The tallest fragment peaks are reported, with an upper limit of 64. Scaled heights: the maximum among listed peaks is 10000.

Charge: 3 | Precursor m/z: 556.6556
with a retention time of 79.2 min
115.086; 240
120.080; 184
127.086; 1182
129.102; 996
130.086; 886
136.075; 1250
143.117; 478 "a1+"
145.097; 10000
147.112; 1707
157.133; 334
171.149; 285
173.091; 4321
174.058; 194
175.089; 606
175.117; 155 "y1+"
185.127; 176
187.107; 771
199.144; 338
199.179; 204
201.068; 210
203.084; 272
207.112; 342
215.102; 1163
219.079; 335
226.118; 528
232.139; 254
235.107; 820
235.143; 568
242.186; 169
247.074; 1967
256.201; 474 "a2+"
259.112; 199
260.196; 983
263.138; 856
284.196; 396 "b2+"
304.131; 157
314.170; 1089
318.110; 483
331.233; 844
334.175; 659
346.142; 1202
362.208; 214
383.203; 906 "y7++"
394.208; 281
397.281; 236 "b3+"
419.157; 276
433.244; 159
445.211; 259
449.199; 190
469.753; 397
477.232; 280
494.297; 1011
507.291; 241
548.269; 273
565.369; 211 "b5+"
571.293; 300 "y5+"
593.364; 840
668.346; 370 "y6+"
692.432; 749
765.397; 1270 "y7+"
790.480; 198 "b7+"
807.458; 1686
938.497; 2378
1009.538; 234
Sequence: [Carbamidomethyl]-LILPAPQIPPPNNAR
Est. probability: 0.40
Neutral mass: 1666.945 Da

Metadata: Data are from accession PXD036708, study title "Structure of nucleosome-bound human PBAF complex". Sample organism: Homo sapiens. Structural study of the recombinant 13-subunit human PBAF chromatin remodeling complex bound to an in vitro acetylated nucleosome in the ADP-BeF3 state. Cross-linking mass spectrometry of the PBAF-nucleosome complex supported cryo-EM model building; the three runs are repeat injections of one cross-linked sample. Experimental condition: strain: Expi293F; material: purified recombinant PBAF complex bound to acetylated nucleosome; treatment: DSS cross-linking with ADP-BeF3. The peptides come from proteins digested with trypsin. Which instrument and fragmentation? Q Exactive and HCD.